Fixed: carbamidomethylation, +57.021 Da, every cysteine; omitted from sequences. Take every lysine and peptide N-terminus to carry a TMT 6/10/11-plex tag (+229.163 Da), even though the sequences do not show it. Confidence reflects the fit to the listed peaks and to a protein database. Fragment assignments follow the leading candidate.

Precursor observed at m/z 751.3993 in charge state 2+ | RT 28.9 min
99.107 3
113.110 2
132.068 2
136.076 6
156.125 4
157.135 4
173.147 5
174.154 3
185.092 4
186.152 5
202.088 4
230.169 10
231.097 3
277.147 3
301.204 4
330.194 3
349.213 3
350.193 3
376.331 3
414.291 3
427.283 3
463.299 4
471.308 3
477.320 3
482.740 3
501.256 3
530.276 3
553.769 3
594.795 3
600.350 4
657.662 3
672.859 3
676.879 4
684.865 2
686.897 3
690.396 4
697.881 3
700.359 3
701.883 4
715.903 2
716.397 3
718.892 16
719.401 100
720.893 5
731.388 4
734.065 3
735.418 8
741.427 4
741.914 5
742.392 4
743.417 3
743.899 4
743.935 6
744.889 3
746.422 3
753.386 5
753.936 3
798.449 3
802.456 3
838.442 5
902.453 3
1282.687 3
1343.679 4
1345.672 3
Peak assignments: y2 at 463.30; y5 at 902.45; b1 at 301.20; b2 at 414.29; b4 at 600.35; y5-CH4SO at 838.44; p-CH4SO++ at 719.40; p-H2O++ at 742.39; imm. Y at 136.08; cleaved tag at 230.17
Matches:
  ALADYM(ox)ESK, 90%
Calculated monoisotopic mass: 1500.7900 Da
Intensity explained: 42%
Backbone bonds with an ion: 4 of 8
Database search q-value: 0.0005
Measured neutral mass: 1500.784 Da
Order not fixed by the main ion series: A3-D4, Y5-E7, S8-K9

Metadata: Peptides were produced with trypsin as the protease.